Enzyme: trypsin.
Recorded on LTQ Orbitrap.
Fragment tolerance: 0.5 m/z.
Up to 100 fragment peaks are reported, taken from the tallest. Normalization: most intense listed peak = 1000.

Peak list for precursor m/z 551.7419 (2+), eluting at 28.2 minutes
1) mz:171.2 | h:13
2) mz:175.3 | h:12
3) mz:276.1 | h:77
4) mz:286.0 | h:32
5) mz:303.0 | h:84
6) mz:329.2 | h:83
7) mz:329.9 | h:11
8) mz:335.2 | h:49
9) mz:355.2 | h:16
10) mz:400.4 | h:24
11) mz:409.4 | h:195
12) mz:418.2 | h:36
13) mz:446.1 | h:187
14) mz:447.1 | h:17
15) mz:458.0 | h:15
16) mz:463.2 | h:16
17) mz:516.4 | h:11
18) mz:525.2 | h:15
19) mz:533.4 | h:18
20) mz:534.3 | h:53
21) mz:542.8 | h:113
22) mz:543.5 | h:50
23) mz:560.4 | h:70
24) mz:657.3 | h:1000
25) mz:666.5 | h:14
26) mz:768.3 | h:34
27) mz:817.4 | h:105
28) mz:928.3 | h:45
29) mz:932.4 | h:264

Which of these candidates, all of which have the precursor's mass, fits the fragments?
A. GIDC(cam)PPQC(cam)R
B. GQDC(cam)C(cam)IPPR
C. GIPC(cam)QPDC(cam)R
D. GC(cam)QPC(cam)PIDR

Pick A, GIDC(cam)PPQC(cam)R.

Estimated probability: 99%
Marked peaks: {"657.3": "y(5)+", "932.4": "y(7)+", "409.4": "y(6)++", "446.1": "b(4)+", "542.8": "p-H2O++", "817.4": "y(6)+", "329.2": "y(5)++", "560.4": "y(4)+", "335.2": "y(2)+", "928.3": "b(8)+", "418.2": "a(4)+", "768.3": "b(7)+", "286.0": "b(3)+", "447.1": "b(4)+ 13C", "463.2": "y(3)+", "525.2": "b(5)-H2O+"}